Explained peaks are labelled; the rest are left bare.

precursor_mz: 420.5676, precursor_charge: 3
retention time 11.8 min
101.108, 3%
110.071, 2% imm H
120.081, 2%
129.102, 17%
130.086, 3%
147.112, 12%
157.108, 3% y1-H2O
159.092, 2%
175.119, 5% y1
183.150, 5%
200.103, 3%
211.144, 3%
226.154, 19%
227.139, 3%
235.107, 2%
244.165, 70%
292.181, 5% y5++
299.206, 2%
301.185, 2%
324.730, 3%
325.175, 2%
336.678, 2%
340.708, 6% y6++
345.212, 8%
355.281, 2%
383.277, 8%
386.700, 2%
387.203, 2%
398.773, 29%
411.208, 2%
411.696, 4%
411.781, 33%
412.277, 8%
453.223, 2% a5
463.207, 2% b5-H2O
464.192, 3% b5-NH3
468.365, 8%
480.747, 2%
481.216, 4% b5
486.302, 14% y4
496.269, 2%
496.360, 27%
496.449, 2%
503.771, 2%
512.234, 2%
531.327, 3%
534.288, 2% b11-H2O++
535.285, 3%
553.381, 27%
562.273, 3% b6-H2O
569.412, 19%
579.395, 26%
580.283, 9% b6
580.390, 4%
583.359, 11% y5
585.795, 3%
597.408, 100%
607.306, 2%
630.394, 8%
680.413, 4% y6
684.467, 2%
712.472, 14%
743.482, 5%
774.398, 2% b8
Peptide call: QSHGAVPPPTLR
Posterior probability: 90%
Alternatives: n/a
Modified residues: none
Formula: C55H90N18O16
Theoretical neutral mass: 1258.6782 Da
Precursor error: +2.2 ppm
Explained intensity: 13%
Protein: DNA mismatch repair protein MutL (mutL, B2ULE2)
Species: Akkermansia muciniphila
Neutral mass: 1258.681 Da
Likely interfering peptide: RIIITPK (2+), giving 147.112 -> y1 | 244.165 -> y2 | 345.212 -> y3 | 383.277 -> b3 | 496.360 -> b4 | 597.408 -> b5 | 684.467 -> y6

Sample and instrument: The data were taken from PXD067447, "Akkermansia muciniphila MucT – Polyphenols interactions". Source species: Akkermansia muciniphila ATCC BAA-835. Sample details: strain: MucT (ATCC BAA-835); material: cells; medium: basal medium; treatment: vehicle control; time: 21 h. enzyme=trypsin. The instrument in this experiment was Orbitrap Exploris 480; ions were fragmented by HCD.